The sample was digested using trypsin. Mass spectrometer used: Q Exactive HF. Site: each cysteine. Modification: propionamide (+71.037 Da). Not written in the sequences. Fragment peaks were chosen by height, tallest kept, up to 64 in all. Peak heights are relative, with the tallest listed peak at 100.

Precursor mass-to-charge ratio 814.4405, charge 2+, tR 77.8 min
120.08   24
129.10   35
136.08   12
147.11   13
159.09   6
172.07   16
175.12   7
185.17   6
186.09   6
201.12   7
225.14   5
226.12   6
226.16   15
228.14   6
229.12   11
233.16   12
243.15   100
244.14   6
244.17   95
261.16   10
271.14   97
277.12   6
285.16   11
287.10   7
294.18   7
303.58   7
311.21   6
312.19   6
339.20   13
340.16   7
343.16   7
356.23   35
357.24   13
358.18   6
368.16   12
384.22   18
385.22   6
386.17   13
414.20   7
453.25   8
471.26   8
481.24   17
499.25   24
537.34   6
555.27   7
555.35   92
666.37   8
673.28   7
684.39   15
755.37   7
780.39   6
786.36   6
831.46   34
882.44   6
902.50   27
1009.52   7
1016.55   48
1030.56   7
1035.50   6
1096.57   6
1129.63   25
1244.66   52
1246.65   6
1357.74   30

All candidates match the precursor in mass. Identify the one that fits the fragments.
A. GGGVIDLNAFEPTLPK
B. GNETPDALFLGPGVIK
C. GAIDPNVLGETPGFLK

GGGVIDLNAFEPTLPK, listed as A. Count of matched b and y ions: 14 for A, 2 for B and 1 for C.

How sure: confident
Annotated peaks:
120.08 imm F
129.10 y1-H2O
147.11 y1
172.07 b3
186.09 NA internal
201.12 ID-CO internal
226.16 y2-H2O
228.14 LN internal
229.12 ID internal
243.15 a4
244.17 y2
271.14 b4
277.12 FE internal
294.18 PTL-H2O internal
312.19 PTL internal
343.16 DLN internal
356.23 a5
384.22 b5
414.20 DLNA internal
471.26 a6
481.24 b6-H2O
499.25 b6
537.34 y5-H2O
555.35 y5
666.37 y6-H2O
684.39 y6
780.39 b9-NH3
831.46 y7
902.50 y8
1016.55 y9
1129.63 y10
1244.66 y11
1357.74 y12